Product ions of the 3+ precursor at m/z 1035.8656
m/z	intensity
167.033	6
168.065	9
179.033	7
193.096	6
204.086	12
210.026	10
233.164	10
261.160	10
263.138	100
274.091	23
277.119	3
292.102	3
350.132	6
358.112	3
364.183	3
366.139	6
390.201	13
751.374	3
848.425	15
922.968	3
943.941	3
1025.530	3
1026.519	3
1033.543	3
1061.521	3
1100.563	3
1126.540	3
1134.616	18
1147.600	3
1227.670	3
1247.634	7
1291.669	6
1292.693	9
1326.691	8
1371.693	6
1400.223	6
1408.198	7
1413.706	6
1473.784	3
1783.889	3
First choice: LFEVTSAGVKPIPSLVEDRIDVSEC(cam)TPF
Match confidence: 0.60
Peak labels:
167.033	6	?
168.065	9	?
179.033	7	?
193.096	6	?
204.086	12	?
210.026	10	?
233.164	10	a2+
261.160	10	b2+
263.138	100	y2+
274.091	23	?
277.119	3	int(FE)
292.102	3	?
350.132	6	?
358.112	3	?
364.183	3	y3+
366.139	6	?
390.201	13	b3+
751.374	3	?
848.425	15	?
922.968	3	?
943.941	3	?
1025.530	3	?
1026.519	3	?
1033.543	3	?
1061.521	3	?
1100.563	3	?
1126.540	3	?
1134.616	18	?
1147.600	3	?
1227.670	3	?
1247.634	7	?
1291.669	6	b24++
1292.693	9	?
1326.691	8	?
1371.693	6	b25++
1400.223	6	?
1408.198	7	?
1413.706	6	b26-NH3++
1473.784	3	?
1783.889	3	?

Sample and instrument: Taxonomy: Salmo salar. Experimental condition: material: blood plasma. enzyme=trypsin. The data come from Q Exactive.